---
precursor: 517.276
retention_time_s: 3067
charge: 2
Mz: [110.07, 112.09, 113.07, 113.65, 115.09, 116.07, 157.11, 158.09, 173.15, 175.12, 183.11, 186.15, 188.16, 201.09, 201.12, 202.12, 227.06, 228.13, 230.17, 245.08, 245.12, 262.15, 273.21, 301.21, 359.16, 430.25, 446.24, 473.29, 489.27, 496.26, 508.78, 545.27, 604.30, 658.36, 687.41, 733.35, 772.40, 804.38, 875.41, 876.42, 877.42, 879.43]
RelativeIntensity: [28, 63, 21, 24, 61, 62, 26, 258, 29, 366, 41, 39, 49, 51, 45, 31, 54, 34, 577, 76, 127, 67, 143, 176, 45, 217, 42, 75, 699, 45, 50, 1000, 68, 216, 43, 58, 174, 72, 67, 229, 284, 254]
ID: [TMT6plex]-AEDLNSR
Reliability: 95%
Runners-up: [TMT6plex]-AEDINSR - 5%
Modifications: a TMT 6/10/11-plex tag on the N-terminus | Elemental formula: C39[13C]4H73N12[15N]O16 | Precursor neutral mass: 1032.537 Da
Assignments (best match):
112.09	immonium R-NH3
157.11	y1-H2O
158.09	y1-NH3
175.12	y1
227.06	internal ED-H2O
228.13	internal LN
230.17	intact tag
245.08	internal ED
245.12	y2-NH3
262.15	y2
273.21	a1
301.21	b1
359.16	y3-NH3
430.25	b2
489.27	y4
545.27	b3
604.30	y5
658.36	b4
733.35	y6
772.40	b5

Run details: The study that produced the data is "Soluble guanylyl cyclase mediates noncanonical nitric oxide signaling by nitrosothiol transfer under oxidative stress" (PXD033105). Organisms in this study: Mus musculus and Rattus norvegicus. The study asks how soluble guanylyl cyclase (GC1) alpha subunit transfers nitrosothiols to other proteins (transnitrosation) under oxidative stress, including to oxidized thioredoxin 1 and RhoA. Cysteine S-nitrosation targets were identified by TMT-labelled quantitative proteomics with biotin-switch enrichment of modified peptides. Protease: trypsin. Data acquired on Q Exactive HF.